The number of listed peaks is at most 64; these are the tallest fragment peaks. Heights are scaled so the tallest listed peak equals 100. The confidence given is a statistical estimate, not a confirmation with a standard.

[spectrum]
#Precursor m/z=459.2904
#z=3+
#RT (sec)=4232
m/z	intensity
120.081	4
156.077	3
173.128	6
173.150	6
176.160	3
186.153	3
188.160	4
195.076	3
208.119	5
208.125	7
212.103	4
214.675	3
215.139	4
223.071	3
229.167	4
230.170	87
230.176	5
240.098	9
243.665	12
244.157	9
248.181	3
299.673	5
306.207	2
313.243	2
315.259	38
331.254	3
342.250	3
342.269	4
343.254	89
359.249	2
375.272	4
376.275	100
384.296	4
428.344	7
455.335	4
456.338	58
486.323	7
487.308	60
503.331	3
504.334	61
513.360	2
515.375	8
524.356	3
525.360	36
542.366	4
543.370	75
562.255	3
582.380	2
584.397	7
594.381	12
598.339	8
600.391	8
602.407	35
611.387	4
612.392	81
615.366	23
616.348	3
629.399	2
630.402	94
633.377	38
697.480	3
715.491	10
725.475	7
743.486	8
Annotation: 230.170: intact tag | 244.157: y2-NH3++ | 315.259: a1 | 343.254: b1 | 359.249: y1-NH3 | 376.275: y1 | 428.344: a2 | 456.338: b2 | 486.323: y2-H2O | 487.308: y2-NH3 | 504.334: y2 | 515.375: a3 | 525.360: b3-H2O | 543.370: b3 | 602.407: a4 | 612.392: b4-H2O | 615.366: y3-H2O | 616.348: y3-NH3 | 630.402: b4 | 633.377: y3 | 715.491: a5 | 725.475: b5-H2O | 743.486: b5
Proposed peptide: [TMT6plex]-IISSIEQK[TMT6plex] (very high, 99%)
Formula: C56[13C]8H112N12[15N]2O18
Calculated mass: 1374.8488 Da
Bond coverage: 7 of 7
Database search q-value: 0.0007
From protein: 14-3-3 protein epsilon (YWHAE, P62258)
Position in protein: 62-69
Order taken from the database: none

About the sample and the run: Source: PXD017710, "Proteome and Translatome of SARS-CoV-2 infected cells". Material from Homo sapiens was analysed. Sample details: run type: fraction series; material: cells; fraction: 5. Protease: trypsin. The instrument was Q Exactive HF, and the fragmentation method was HCD.